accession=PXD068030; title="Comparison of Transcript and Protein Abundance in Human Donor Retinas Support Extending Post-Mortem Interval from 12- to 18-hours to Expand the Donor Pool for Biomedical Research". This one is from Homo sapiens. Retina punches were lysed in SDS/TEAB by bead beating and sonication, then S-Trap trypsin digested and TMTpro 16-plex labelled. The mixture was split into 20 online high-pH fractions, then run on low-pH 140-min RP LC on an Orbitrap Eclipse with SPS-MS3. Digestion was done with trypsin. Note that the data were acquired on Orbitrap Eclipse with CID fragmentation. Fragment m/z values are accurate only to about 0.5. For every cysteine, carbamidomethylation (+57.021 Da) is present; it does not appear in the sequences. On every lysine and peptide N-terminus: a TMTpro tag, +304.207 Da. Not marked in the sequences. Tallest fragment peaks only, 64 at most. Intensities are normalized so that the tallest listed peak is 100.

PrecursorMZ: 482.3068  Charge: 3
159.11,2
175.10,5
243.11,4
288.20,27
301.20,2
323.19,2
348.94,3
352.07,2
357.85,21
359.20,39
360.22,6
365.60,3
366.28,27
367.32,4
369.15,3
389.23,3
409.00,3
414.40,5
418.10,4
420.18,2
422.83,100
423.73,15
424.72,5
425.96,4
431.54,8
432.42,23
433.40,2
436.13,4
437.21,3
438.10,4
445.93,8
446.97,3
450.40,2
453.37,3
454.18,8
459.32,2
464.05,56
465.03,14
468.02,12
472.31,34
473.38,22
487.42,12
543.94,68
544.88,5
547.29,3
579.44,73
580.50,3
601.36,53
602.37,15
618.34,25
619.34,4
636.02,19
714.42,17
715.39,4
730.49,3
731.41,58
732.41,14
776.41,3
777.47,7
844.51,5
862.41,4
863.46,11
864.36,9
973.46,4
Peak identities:
b5++	422.83
b8++	579.44
b7++	543.94
b4+	731.41
y5+	601.36
y3+	359.20
y4+	472.31
b4++	366.28
y2+	288.20
b3+	618.34
y6++	357.85
b9++	636.02
y6+	714.42
y5+ M+1	602.37
b4+ M+1	732.41
b6++	487.42
y3+ M+1	360.22
b5+	844.51
y1+	175.10
y6+ M+1	715.39
b3+ M+1	619.34
b2+	547.29
y5++	301.20
Match: LEALLELALR [confident]
Elemental formula: C60[13C]7H118N14[15N]2O18
Precursor mass error: +0.0 ppm
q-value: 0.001
Protein's organism: Homo sapiens
Neutral mass: 1443.899 Da